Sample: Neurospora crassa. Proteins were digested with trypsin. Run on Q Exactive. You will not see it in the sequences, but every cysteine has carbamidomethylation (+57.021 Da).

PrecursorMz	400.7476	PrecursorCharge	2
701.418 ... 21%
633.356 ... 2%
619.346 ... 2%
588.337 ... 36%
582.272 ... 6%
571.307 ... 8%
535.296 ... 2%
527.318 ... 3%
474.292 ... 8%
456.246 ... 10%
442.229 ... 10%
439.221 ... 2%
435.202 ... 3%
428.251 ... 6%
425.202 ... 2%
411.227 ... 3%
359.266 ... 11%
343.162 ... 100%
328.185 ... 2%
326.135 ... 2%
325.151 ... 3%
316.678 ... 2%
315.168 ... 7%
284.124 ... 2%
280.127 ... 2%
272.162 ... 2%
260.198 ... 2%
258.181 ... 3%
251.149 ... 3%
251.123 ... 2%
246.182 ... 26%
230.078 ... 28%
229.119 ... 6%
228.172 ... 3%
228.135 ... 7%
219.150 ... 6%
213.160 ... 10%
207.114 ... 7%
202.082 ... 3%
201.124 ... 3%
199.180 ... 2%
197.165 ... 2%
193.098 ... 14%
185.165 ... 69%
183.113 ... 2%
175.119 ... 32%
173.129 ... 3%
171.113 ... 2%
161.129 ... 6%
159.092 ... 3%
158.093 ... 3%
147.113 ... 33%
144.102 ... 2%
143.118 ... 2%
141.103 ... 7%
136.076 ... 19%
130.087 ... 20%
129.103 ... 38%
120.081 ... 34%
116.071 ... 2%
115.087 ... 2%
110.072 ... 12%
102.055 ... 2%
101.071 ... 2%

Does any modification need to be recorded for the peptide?
No modification to report.

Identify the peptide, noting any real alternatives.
{"VLNDLVK": 0.99}

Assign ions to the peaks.
147.113 y1 +K, 246.182 y2 +V, 359.266 y3 +L, 474.292 y4 +D, 588.337 y5 +N, 701.418 y6 +L, 213.160 b2 +VL, 442.229 b4 +ND, 129.103 y1-H2O, 130.087 y1-NH3, 228.172 y2-H2O, 571.307 y5-NH3, 425.202 b4-NH3, 185.165 a2, 328.185 DLV internal, 343.162 LND internal, 456.246 LNDL internal

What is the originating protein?
Prefoldin subunit 2 (NCU09249, Q7SF61), residues 88 to 94.

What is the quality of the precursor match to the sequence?
The calculated m/z is 400.7475, so the error is +0.4 ppm.